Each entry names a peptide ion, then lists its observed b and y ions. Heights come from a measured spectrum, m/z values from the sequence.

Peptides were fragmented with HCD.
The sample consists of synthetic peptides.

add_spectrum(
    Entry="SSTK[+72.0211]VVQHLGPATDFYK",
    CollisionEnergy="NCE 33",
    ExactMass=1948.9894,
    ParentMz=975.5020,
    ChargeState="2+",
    productMz=[147.113, 175.071, 310.176, 457.245, 476.235, 572.271, 574.790, 575.304, 673.319, 674.372, 688.354, 737.888, 802.430, 841.409, 898.430, 939.489, 1011.515, 1052.573, 1109.595, 1148.573, 1276.632, 1277.685, 1375.700, 1474.769, 1493.759, 1640.828],
    rel_int=[26, 6, 48, 31, 46, 14, 10, 38, 20, 14, 7, 4, 8, 34, 100, 41, 47, 32, 27, 53, 21, 10, 56, 18, 23, 10],
    ann=["y1+", "b2+", "y2+", "y3+", "b4+", "y4+", "y10++", "b5+", "y5+", "b6+", "y12++", "y13++", "b7+", "y7+", "y8+", "b8+", "y9+", "b9+", "b10+", "y10+", "y11+", "b12+", "y12+", "y13+", "b14+", "b15+"]
)

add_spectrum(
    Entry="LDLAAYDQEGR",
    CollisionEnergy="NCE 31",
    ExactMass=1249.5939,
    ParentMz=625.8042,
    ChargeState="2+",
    productMz=[175.119, 229.118, 232.140, 342.202, 361.183, 413.239, 419.688, 455.207, 489.242, 511.749, 569.262, 604.269, 767.332, 838.369, 909.406, 1022.490, 1137.517],
    rel_int=[17, 53, 13, 40, 9, 16, 6, 4, 27, 1, 2, 40, 70, 100, 68, 11, 23],
    ann=["y1+", "b2+", "y2+", "b3+", "y3+", "b4+", "y7++", "y8++", "y4+", "y9++", "y10++", "y5+", "y6+", "y7+", "y8+", "y9+", "y10+"]
)

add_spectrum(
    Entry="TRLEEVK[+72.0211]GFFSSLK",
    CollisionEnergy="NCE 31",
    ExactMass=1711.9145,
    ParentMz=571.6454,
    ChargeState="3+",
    productMz=[147.113, 250.645, 260.197, 291.168, 315.166, 347.229, 364.701, 364.703, 371.240, 393.213, 434.261, 464.759, 493.269, 493.271, 500.283, 542.805, 566.803, 581.329, 629.325, 728.390, 728.394, 728.398, 785.419, 928.510, 985.531, 985.535, 1084.604, 1132.600],
    rel_int=[12, 1, 8, 1, 5, 11, 2, 2, 3, 2, 14, 2, 25, 25, 16, 5, 1, 32, 55, 70, 70, 70, 100, 9, 25, 25, 2, 3],
    ann=["y1+", "b4++", "y2+", "y5++", "b5++", "y3+", "b6++", "y6++", "b3+", "y7++", "y4+", "b7++", "b8++", "y8++", "b4+", "y9++", "b9++", "y5+", "b5+", "y12++", "b6+", "y6+", "y7+", "b7+", "b8+", "y8+", "y9+", "b9+"]
)

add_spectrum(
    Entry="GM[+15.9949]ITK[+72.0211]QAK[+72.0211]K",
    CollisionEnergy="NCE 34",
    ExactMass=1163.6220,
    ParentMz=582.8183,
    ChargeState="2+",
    productMz=[147.113, 205.064, 318.148, 347.229, 418.266, 419.196, 424.248, 480.790, 546.325, 746.441, 847.488, 960.572],
    rel_int=[21, 96, 9, 27, 29, 8, 7, 4, 22, 42, 100, 71],
    ann=["y1+", "b2+", "b3+", "y2+", "y3+", "b4+", "y6++", "y7++", "y4+", "y5+", "y6+", "y7+"]
)

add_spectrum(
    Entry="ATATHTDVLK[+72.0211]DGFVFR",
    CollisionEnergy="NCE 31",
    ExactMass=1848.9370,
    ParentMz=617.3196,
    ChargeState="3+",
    productMz=[173.092, 175.119, 322.187, 349.659, 421.256, 482.236, 527.290, 568.324, 583.283, 625.346, 698.310, 740.373, 764.886, 797.379, 839.433, 889.957, 910.463, 940.489, 1053.573, 1110.579, 1282.627, 1368.716, 1528.764],
    rel_int=[10, 100, 11, 1, 9, 5, 3, 6, 3, 39, 20, 71, 1, 29, 3, 3, 29, 20, 5, 1, 4, 3, 1],
    ann=["b2+", "y1+", "y2+", "b7++", "y3+", "b5+", "y8++", "y4+", "b6+", "y5+", "b7+", "y6+", "b14++", "b8+", "y14++", "y15++", "b9+", "y7+", "y8+", "b10+", "b12+", "y11+", "b14+"]
)

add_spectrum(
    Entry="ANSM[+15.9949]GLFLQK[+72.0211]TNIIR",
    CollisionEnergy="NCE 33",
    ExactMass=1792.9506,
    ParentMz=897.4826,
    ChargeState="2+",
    productMz=[175.119, 186.087, 273.119, 288.203, 401.287, 420.155, 472.780, 477.176, 515.330, 590.260, 616.378, 737.329, 816.494, 850.413, 944.552, 1057.636, 1204.705, 1317.789, 1374.810, 1521.846],
    rel_int=[26, 10, 8, 15, 6, 2, 1, 4, 11, 3, 22, 2, 40, 1, 58, 69, 100, 15, 43, 2],
    ann=["y1+", "b2+", "b3+", "y2+", "y3+", "b4+", "y7++", "b5+", "y4+", "b6+", "y5+", "b7+", "y6+", "b8+", "y7+", "y8+", "y9+", "y10+", "y11+", "y12+"]
)

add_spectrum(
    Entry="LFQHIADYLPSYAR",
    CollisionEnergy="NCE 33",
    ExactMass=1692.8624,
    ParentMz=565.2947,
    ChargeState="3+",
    productMz=[175.119, 246.156, 261.160, 297.156, 389.218, 409.219, 413.216, 494.748, 496.251, 526.277, 551.290, 593.304, 639.361, 706.388, 710.398, 825.425, 869.452, 984.479, 988.489, 1055.516, 1101.573, 1168.600],
    rel_int=[8, 2, 2, 25, 1, 7, 1, 1, 24, 9, 1, 100, 9, 2, 4, 22, 2, 1, 20, 1, 2, 1],
    ann=["y1+", "y2+", "b2+", "y5++", "b3+", "y3+", "b7++", "b8++", "y4+", "b4+", "b9++", "y5+", "b5+", "y6+", "b6+", "b7+", "y7+", "y8+", "b8+", "y9+", "b9+", "y10+"]
)

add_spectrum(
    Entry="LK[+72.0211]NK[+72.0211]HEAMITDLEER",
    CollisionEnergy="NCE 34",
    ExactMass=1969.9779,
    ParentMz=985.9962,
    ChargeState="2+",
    productMz=[175.119, 304.162, 314.207, 428.250, 433.204, 546.288, 628.366, 661.315, 672.317, 713.356, 762.363, 765.425, 772.375, 829.396, 875.447, 894.468, 929.454, 965.505, 1006.487, 1077.525, 1096.546, 1206.567, 1209.630, 1310.677, 1343.626, 1425.704, 1543.742, 1657.785, 1667.831],
    rel_int=[45, 52, 54, 35, 12, 79, 27, 12, 14, 6, 42, 25, 10, 17, 28, 29, 13, 24, 44, 94, 21, 100, 10, 3, 91, 11, 14, 26, 6],
    ann=["y1+", "y2+", "b2+", "b3+", "y3+", "y4+", "b4+", "y5+", "y11++", "b11++", "y6+", "b5+", "y12++", "y13++", "y7+", "b6+", "y14++", "b7+", "y8+", "y9+", "b8+", "y10+", "b9+", "b10+", "y11+", "b11+", "y12+", "y13+", "b13+"]
)

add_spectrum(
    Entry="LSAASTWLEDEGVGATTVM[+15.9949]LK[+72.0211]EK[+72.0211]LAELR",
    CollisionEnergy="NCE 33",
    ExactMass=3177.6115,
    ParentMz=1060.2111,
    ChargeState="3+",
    productMz=[175.119, 201.123, 272.160, 288.203, 343.198, 417.246, 430.230, 488.283, 531.277, 601.367, 717.357, 801.483, 830.441, 930.525, 959.483, 1053.062, 1074.510, 1130.642, 1243.726, 1260.574, 1390.761, 1489.829, 1590.877, 1691.925, 1819.983],
    rel_int=[65, 13, 16, 78, 21, 63, 6, 76, 9, 54, 13, 59, 6, 100, 7, 4, 11, 84, 66, 11, 52, 14, 8, 7, 5],
    ann=["y1+", "b2+", "b3+", "y2+", "b4+", "y3+", "b5+", "y4+", "b6+", "y5+", "b7+", "y6+", "b8+", "y7+", "b9+", "y18++", "b10+", "y8+", "y9+", "b12+", "y10+", "y11+", "y12+", "y13+", "y15+"]
)

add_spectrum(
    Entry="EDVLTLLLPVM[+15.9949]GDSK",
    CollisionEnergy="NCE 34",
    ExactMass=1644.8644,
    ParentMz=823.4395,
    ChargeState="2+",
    productMz=[147.113, 234.145, 245.077, 344.145, 406.193, 457.229, 553.229, 558.277, 652.297, 671.361, 749.350, 784.445, 862.434, 897.529, 975.518, 1088.602, 1189.650, 1302.734],
    rel_int=[8, 6, 46, 36, 8, 6, 14, 7, 3, 6, 100, 5, 39, 4, 26, 15, 18, 4],
    ann=["y1+", "y2+", "b2+", "b3+", "y4+", "b4+", "y5+", "b5+", "y6+", "b6+", "y7+", "b7+", "y8+", "b8+", "y9+", "y10+", "y11+", "y12+"]
)

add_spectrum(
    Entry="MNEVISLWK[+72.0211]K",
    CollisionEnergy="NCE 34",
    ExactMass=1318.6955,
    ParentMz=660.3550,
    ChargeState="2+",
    productMz=[147.113, 246.091, 347.229, 375.133, 474.202, 533.308, 646.392, 733.424, 846.508, 945.577, 1074.619, 1188.662],
    rel_int=[30, 80, 90, 92, 16, 59, 26, 88, 100, 41, 29, 15],
    ann=["y1+", "b2+", "y2+", "b3+", "b4+", "y3+", "y4+", "y5+", "y6+", "y7+", "y8+", "y9+"]
)

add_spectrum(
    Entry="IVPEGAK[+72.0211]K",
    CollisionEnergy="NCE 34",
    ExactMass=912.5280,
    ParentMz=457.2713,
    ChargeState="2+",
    productMz=[147.113, 213.160, 347.229, 351.195, 400.729, 418.266, 475.287, 604.330, 701.383, 800.451],
    rel_int=[8, 14, 22, 100, 1, 4, 58, 50, 78, 1],
    ann=["y1+", "b2+", "y2+", "y6++", "y7++", "y3+", "y4+", "y5+", "y6+", "y7+"]
)

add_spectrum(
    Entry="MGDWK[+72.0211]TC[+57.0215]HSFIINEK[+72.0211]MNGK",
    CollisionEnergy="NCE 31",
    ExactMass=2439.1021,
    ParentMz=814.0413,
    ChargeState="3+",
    productMz=[147.113, 189.069, 204.134, 304.096, 318.177, 449.218, 490.175, 544.718, 633.332, 649.334, 661.768, 676.848, 745.377, 774.852, 778.376, 825.392, 831.874, 875.916, 892.419, 951.370, 975.974, 1005.503, 1069.014, 1118.587, 1126.527, 1352.688, 1489.747, 1991.899],
    rel_int=[87, 17, 44, 33, 10, 22, 9, 2, 9, 13, 10, 2, 13, 1, 31, 5, 15, 11, 44, 10, 100, 22, 12, 22, 13, 10, 4, 4],
    ann=["y1+", "b2+", "y2+", "b3+", "y3+", "y4+", "b4+", "b8++", "y10++", "y5+", "b10++", "y11++", "y12++", "b12++", "y6+", "y13++", "b13++", "y14++", "y7+", "b7+", "y15++", "y8+", "y16++", "y9+", "y17++", "y11+", "y12+", "b15+"]
)

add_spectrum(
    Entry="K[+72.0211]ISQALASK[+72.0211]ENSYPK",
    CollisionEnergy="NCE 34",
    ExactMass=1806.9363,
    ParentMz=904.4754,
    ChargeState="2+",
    productMz=[147.113, 244.166, 314.207, 401.239, 407.229, 494.261, 600.335, 608.304, 737.346, 937.463, 1024.495, 1095.532, 1208.616, 1279.653, 1407.711, 1494.743],
    rel_int=[33, 74, 59, 37, 21, 19, 32, 19, 26, 31, 56, 100, 73, 60, 16, 99],
    ann=["y1+", "y2+", "b2+", "b3+", "y3+", "y4+", "b5+", "y5+", "y6+", "y7+", "y8+", "y9+", "y10+", "y11+", "y12+", "y13+"]
)